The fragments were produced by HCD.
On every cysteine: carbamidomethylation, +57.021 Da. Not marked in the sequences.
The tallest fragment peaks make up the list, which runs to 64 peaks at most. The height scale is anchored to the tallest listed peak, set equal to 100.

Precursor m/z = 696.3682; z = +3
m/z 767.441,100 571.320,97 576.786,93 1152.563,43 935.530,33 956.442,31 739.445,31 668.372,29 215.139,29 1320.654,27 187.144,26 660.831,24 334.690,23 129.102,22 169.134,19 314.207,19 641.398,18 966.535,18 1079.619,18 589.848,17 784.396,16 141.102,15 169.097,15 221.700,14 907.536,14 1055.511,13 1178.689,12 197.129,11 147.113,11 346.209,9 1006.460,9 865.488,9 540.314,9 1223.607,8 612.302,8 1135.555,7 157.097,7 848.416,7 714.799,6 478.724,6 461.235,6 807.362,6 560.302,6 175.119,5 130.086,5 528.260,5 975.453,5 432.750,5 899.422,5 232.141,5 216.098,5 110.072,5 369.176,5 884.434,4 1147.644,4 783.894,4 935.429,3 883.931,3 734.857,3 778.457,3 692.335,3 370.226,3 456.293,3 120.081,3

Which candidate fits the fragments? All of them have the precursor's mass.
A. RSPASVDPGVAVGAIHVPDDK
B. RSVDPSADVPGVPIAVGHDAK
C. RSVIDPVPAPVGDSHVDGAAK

Answer: C
Series b and y, matched ions: 1 for A, 1 for B and 23 for C.

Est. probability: 0.99
Assignments: 767.44 b7, 571.32 b5, 576.79 y12 2+, 1152.56 y12, 935.53 b9, 956.44 y10, 739.45 a7, 668.37 b6, 1320.65 y14, 660.83 y14 2+, 334.69 b6 2+, 129.10 y1-H2O, 169.13 int. PV-CO, 784.40 y8, 141.10 int. PA-CO, 169.10 int. PA, 907.54 a9, 1055.51 y11, 197.13 int. PV, 147.11 y1, 346.21 y4, 1223.61 y13, 612.30 y13 2+, 157.10 int. VG, 478.72 y10 2+, 461.24 y5, 560.30 y6, 130.09 y1-NH3, 528.26 y11 2+, 432.75 b8 2+, 899.42 y9, 110.07 imm. H, 369.18 int. PVGD, 456.29 b4